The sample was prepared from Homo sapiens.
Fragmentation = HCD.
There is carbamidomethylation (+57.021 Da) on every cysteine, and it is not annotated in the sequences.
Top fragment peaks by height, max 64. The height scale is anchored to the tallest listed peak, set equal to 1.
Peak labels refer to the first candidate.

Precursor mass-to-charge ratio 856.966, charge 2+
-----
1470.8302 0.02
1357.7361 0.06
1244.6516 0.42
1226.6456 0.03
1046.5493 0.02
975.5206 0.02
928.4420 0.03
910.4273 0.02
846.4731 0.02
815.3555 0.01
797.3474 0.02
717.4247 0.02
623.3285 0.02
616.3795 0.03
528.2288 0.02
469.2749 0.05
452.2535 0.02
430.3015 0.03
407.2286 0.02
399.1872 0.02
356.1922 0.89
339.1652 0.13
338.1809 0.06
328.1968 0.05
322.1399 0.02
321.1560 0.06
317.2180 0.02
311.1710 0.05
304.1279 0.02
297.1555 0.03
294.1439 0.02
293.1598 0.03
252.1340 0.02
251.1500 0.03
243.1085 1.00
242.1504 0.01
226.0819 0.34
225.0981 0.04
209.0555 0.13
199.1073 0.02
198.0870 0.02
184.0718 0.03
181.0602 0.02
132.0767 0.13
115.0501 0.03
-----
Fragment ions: [(199.1073, "int(PT)"), (225.0981, "b2-18"), (226.0819, "b2-17"), (242.1504, "int(QI)"), (243.1085, "b2"), (317.2180, "y3"), (328.1968, "a3"), (338.1809, "b3-18"), (339.1652, "b3-17"), (356.1922, "b3"), (399.1872, "int(PTAE)"), (430.3015, "y4"), (452.2535, "b4-17"), (469.2749, "b4"), (528.2288, "int(PTAEE)"), (616.3795, "y5"), (717.4247, "y6"), (846.4731, "y7"), (975.5206, "y8"), (1046.5493, "y9"), (1226.6456, "y11-18"), (1244.6516, "y11"), (1357.7361, "y12"), (1470.8302, "y13")]
Peptide: NQIIPTAEETWLGLK
ID confidence: very strong, 99%
Not ruled out: none found
Mods: none; Chemical formula: C78H125N19O24; Source protein: Carboxypeptidase A4 (CPA4, Q9UI42); Protein positions: 396-410; Organism: Homo sapiens; Measured neutral mass: 1711.917 Da; Stretches of unproven order: N1-Q2, P5-T6, G13-K15